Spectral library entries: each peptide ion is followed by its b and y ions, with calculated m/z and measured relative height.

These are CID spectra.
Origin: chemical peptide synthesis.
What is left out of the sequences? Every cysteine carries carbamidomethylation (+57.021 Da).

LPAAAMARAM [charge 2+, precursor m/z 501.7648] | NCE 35
150.058 43 = y1; 211.144 627 = b2; 221.095 3 = y2; 282.181 461 = b3; 290.141 3 = y5++; 353.218 58 = b4; 361.178 34 = y7++; 377.197 31 = y3; 391.721 38 = b8++; 396.696 63 = y8++
424.255 34 = b5; 427.239 324 = b9++; 445.223 388 = y9++; 448.234 60 = y4; 555.296 21 = b6; 579.274 65 = y5; 626.333 18 = b7; 650.311 75 = y6; 721.348 238 = y7; 782.434 20 = b8
792.385 999 = y8; 853.471 122 = b9; 889.438 137 = y9

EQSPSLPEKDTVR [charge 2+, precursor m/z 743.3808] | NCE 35
258.108 16 = b2; 274.187 10 = y2; 345.140 17 = b3; 374.203 2 = y6++; 375.235 135 = y3; 422.730 27 = y7++; 442.193 2 = b4; 479.272 31 = y8++; 490.262 54 = y4; 522.788 23 = y9++
529.225 6 = b5; 571.314 508 = y10++; 614.830 521 = y11++; 618.357 98 = y5; 642.309 52 = b6; 656.325 1 = b12++; 678.859 152 = y12++; 747.400 8 = y6; 844.452 999 = y7; 868.405 10 = b8
957.536 57 = y8; 996.500 5 = b9; 1044.568 47 = y9; 1111.527 112 = b10; 1141.621 288 = y10; 1212.574 4 = b11; 1228.653 110 = y11; 1311.643 25 = b12

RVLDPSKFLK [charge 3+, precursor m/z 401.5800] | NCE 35
147.113 14 = y1; 185.134 6 = b3++; 256.177 6 = b2; 260.197 7 = y2; 268.184 5 = y4++; 291.174 3 = b5++; 311.700 6 = y5++; 334.690 2 = b6++; 360.226 999 = y6++; 369.261 11 = b3
407.265 8 = y3; 417.740 1 = y7++; 472.272 8 = b8++; 474.282 1 = y8++; 484.288 688 = b4; 523.816 2 = y9++; 528.814 22 = b9++; 535.360 18 = y4; 581.341 3 = b5; 622.392 22 = y5
668.373 8 = b6; 719.445 3 = y6; 796.468 3 = b7; 834.472 1 = y7; 947.556 1 = y8; 1046.625 1 = y9

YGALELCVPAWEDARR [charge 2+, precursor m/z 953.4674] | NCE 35
292.129 35 = b3; 331.220 66 = y2; 402.257 230 = y3; 405.213 86 = b4; 500.752 106 = y8++; 517.284 157 = y4; 534.256 135 = b5; 550.286 63 = y9++; 630.301 185 = y10++; 646.327 83 = y5
647.340 182 = b6; 686.843 733 = y11++; 751.364 289 = y12++; 807.371 642 = b7; 807.906 642 = y13++; 832.406 231 = y6; 843.425 494 = y14++; 866.412 522 = b15++; 903.443 739 = y7; 906.439 999 = b8
1000.496 523 = y8; 1003.492 152 = b9; 1074.529 216 = b10; 1099.564 293 = y9; 1259.595 141 = y10; 1260.608 212 = b11; 1372.679 154 = y11; 1389.651 150 = b12; 1501.722 33 = y12; 1504.678 154 = b13
1575.715 74 = b14; 1614.806 19 = y13; 1731.816 409 = b15; 1742.864 26 = y15

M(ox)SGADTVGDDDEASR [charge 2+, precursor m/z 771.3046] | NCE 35
235.075 29 = b2; 262.151 22 = y2; 292.096 19 = b3; 333.188 35 = y3; 363.133 40 = b4; 432.670 2 = y8++; 462.231 47 = y4; 478.160 116 = b5; 532.728 8 = y10++; 577.258 61 = y5
579.208 51 = b6; 590.242 3 = y11++; 654.271 16 = y13++; 678.276 158 = b7; 692.285 137 = y6; 697.787 6 = y14++; 735.298 29 = b8; 807.312 89 = y7; 850.325 43 = b9; 864.333 999 = y8
963.401 234 = y9; 965.352 28 = b10; 1064.449 197 = y10; 1080.379 24 = b11; 1179.476 143 = y11; 1209.421 23 = b12; 1250.513 34 = y12; 1280.458 17 = b13; 1307.535 53 = y13; 1367.490 11 = b14
1394.567 8 = y14

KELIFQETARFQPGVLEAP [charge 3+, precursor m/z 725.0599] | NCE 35
258.145 80 = b2; 316.150 19 = y3; 316.194 19 = b5++; 371.229 69 = b3; 380.224 17 = b6++; 429.234 29 = y4; 444.745 22 = b7++; 484.313 121 = b4; 495.269 84 = b8++; 528.303 85 = y5
530.787 50 = b9++; 557.306 72 = y10++; 585.324 113 = y6; 631.381 99 = b5; 643.349 114 = y12++; 682.372 155 = b11++; 682.377 155 = y7; 746.401 87 = b12++; 759.440 130 = b6; 810.436 61 = y8
823.438 101 = b14++; 845.433 321 = y15++; 872.973 218 = b15++; 888.483 100 = b7; 901.975 375 = y16++; 929.515 72 = b16++; 957.504 611 = y9; 958.517 379 = y17++; 989.530 75 = b8; 994.036 109 = b17++
1023.039 999 = y18++; 1029.555 196 = b18++; 1060.567 22 = b9; 1113.605 20 = y10; 1184.642 14 = y11; 1285.690 17 = y12; 1363.737 2 = b11

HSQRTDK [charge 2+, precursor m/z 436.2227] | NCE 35
147.113 149 = y1; 225.098 129 = b2; 255.133 10 = b4++; 260.148 81 = y4++; 262.140 73 = y2; 305.656 37 = b5++; 324.177 15 = y5++; 353.157 24 = b3; 363.170 999 = b6++; 363.187 999 = y3
367.693 44 = y6++; 509.258 38 = b4; 519.289 76 = y4; 610.306 39 = b5; 647.347 164 = y5; 725.333 322 = b6; 734.379 223 = y6

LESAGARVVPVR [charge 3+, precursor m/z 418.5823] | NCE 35
175.119 10 = y1; 186.124 2 = y3++; 243.134 147 = b2; 274.187 1 = y2; 285.192 1 = y5++; 330.166 10 = b3; 343.185 4 = b7++; 363.243 5 = y6++; 371.240 27 = y3; 392.719 11 = b8++
398.761 16 = y7++; 401.203 27 = b4; 427.272 41 = y8++; 442.253 15 = b9++; 458.225 3 = b5; 462.791 44 = y9++; 470.309 4 = y4; 490.780 4 = b10++; 506.307 999 = y10++; 529.262 7 = b6
540.314 3 = b11++; 569.377 4 = y5; 570.828 79 = y11++; 685.363 1 = b7; 725.478 1 = y6; 784.431 1 = b8; 883.500 1 = b9

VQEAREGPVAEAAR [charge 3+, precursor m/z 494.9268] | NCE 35
159.100 1 = y3++; 175.119 10 = y1; 223.622 2 = y4++; 228.134 139 = b2; 246.156 8 = y2; 259.140 9 = y5++; 292.661 4 = b5++; 317.193 39 = y3; 357.177 109 = b3; 357.182 109 = b6++
357.201 109 = y7++; 385.693 28 = b7++; 385.711 28 = y8++; 428.214 13 = b4; 434.220 44 = b8++; 446.236 84 = y4; 450.233 14 = y9++; 483.754 360 = b9++; 517.273 147 = y5; 519.272 51 = b10++
528.283 26 = y10++; 563.802 133 = y11++; 583.794 41 = b11++; 584.315 41 = b5; 616.341 33 = y6; 619.312 83 = b12++; 628.323 999 = y12++; 692.352 148 = y13++; 713.358 30 = b6; 713.394 30 = y7
770.379 42 = b7; 770.416 42 = y8; 867.432 3 = b8; 899.458 4 = y9; 966.500 5 = b9; 1037.537 2 = b10; 1126.596 1 = y11; 1166.580 1 = b11

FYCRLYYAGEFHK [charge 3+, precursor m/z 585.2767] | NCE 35
216.124 3 = y3++; 284.172 75 = y2; 309.156 50 = y5++; 311.139 121 = b2; 314.139 50 = b4++; 344.674 134 = y6++; 370.681 54 = b5++; 426.206 287 = y7++; 431.240 153 = y3; 452.213 187 = b6++
471.170 191 = b3; 507.738 224 = y8++; 533.744 154 = b7++; 560.283 121 = y4; 564.280 152 = y9++; 569.263 181 = b8++; 617.304 693 = y5; 627.271 110 = b4; 642.330 68 = y10++; 662.295 28 = b10++
688.341 632 = y6; 722.346 999 = y11++; 735.829 26 = b11++; 740.355 206 = b5; 803.877 473 = y12++; 804.359 473 = b12++; 851.405 392 = y7; 903.418 369 = b6; 1014.468 172 = y8; 1066.481 137 = b7
1137.519 9 = b8; 1323.583 21 = b10; 1470.651 8 = b11

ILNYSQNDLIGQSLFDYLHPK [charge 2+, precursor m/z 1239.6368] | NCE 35
381.224 43 = y3; 494.309 28 = y4; 504.282 25 = b4; 591.314 26 = b5; 624.325 3 = y10++; 657.372 243 = y5; 709.377 3 = y12++; 719.372 23 = b6; 772.399 122 = y6; 823.433 5 = y14++
833.415 29 = b7; 880.454 17 = y15++; 919.467 153 = y7; 948.442 153 = b8; 1032.551 117 = y8; 1061.526 344 = b9; 1119.583 325 = y9; 1166.584 16 = b20++; 1174.610 215 = b10; 1183.095 5 = y20++
1231.632 19 = b11; 1247.642 27 = y10; 1304.663 999 = y11; 1359.690 45 = b12; 1417.747 230 = y12; 1446.722 20 = b13; 1530.832 189 = y13; 1559.806 20 = b14; 1645.858 88 = y14; 1706.875 17 = b15
1759.901 85 = y15; 1821.902 49 = b16; 1887.960 22 = y16; 1974.992 36 = y17; 1984.965 9 = b17

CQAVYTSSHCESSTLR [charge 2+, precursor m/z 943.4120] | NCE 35
288.203 10 = y2; 289.096 64 = b2; 360.134 449 = b3; 389.251 44 = y3; 459.202 219 = b4; 476.283 59 = y4; 563.315 244 = y5; 582.259 29 = y10++; 597.737 4 = b10++; 622.265 81 = b5
632.783 82 = y11++; 662.258 35 = b11++; 692.357 92 = y6; 705.774 37 = b12++; 723.313 38 = b6; 749.290 24 = b13++; 763.849 227 = y13++; 799.367 454 = y14++; 799.814 454 = b14++; 810.345 22 = b7
852.388 563 = y7; 863.397 39 = y15++; 897.377 10 = b8; 989.447 519 = y8; 1034.436 116 = b9; 1076.479 404 = y9; 1163.511 619 = y10; 1194.467 50 = b10; 1264.559 903 = y11; 1323.509 165 = b11
1410.541 105 = b12; 1427.622 999 = y12; 1497.573 6 = b13; 1526.690 174 = y13; 1597.728 85 = y14; 1598.621 125 = b14; 1711.705 81 = b15

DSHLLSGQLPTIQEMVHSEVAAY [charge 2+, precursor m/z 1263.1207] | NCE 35
423.224 4 = y4; 453.209 116 = b4; 552.266 19 = y5; 566.293 180 = b5; 575.299 7 = b11++; 632.287 3 = y11++; 639.298 13 = y6; 653.325 65 = b6; 710.347 36 = b7; 739.353 7 = y13++
760.391 6 = b14++; 776.357 110 = y7; 838.405 343 = b8; 844.422 8 = y15++; 875.426 49 = y8; 875.446 49 = b16++; 908.451 13 = y16++; 943.975 55 = b17++; 951.489 829 = b9; 980.478 26 = y18++
987.491 36 = b18++; 1006.466 57 = y9; 1037.020 63 = y19++; 1048.542 19 = b10; 1052.012 186 = b19++; 1093.562 48 = y20++; 1101.547 433 = b20++; 1135.509 64 = y10; 1137.065 651 = b21++; 1149.590 68 = b11
1162.091 133 = y21++; 1172.584 999 = b22++; 1205.607 188 = y22++; 1376.651 57 = y12; 1390.733 68 = b13; 1477.699 28 = y13; 1519.775 69 = b14; 1574.752 683 = y14; 1650.816 75 = b15; 1687.836 136 = y15
1749.884 169 = b16; 1815.895 20 = y16; 1872.916 88 = y17; 1886.943 42 = b17; 1959.948 149 = y18; 1973.975 5 = b18

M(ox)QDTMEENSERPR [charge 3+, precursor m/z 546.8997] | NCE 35
175.119 2 = y1; 214.640 15 = y3++; 272.172 10 = y2; 276.101 74 = b2; 322.677 8 = y5++; 379.699 75 = y6++; 391.128 45 = b3; 428.273 8 = y3; 444.220 133 = y7++; 492.176 31 = b4
508.741 193 = y8++; 557.315 1 = y4; 574.262 86 = y9++; 623.216 5 = b5; 624.786 527 = y10++; 644.347 1 = y5; 682.299 999 = y11++; 684.264 20 = b11++; 732.790 4 = b12++; 746.328 148 = y12++
752.259 20 = b6; 758.390 2 = y6; 881.302 6 = b7; 995.344 1 = b8; 1016.476 1 = y8; 1147.516 1 = y9; 1211.419 2 = b10